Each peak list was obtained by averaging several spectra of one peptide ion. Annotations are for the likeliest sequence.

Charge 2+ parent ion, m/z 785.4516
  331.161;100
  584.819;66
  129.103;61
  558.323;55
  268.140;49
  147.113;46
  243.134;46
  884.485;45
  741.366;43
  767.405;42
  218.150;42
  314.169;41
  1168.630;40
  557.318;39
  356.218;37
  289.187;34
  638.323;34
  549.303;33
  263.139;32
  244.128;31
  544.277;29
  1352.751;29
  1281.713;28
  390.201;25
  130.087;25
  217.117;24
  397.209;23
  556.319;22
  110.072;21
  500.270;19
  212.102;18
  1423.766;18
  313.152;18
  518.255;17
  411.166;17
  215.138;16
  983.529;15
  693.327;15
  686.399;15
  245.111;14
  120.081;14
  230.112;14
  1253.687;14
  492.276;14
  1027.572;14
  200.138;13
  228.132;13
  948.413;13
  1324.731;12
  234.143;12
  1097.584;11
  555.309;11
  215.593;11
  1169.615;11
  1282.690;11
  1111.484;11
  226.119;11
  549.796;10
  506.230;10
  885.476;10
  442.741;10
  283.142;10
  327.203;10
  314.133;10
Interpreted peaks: 147.113 [y1 +K]; 218.150 [y2 +A]; 289.187 [y3 +A]; 686.399 [y7]; 555.309 [b5]; 884.485 [b8 +TID]; 442.741 [b8²⁺]; 983.529 [b9 +V]; 492.276 [b9²⁺]; 1097.584 [b10 +N]; 549.303 [b10²⁺]; 1168.630 [b11 +A]; 584.819 [b11²⁺]; 1281.713 [b12 +L]; 1352.751 [b13 +A]; 1423.766 [b14 +A]; 129.103 [y1-H2O]; 130.087 [y1-NH3]; 200.138 [y2-H2O]; 327.203 [int. ALAA]; 549.796 [b10²⁺ isotope]; 885.476 [b8 isotope]; 1169.615 [b11 isotope]
Top candidate: VVREATIDVNALAAK (firm, 99%)
Intensity explained: 37%; Protein match: Periplasmic chaperone PpiD (ppiD, P0ADY1); Location: 192-206; Species: Escherichia coli

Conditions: The sample comes from Escherichia coli. Dissociation method: HCD.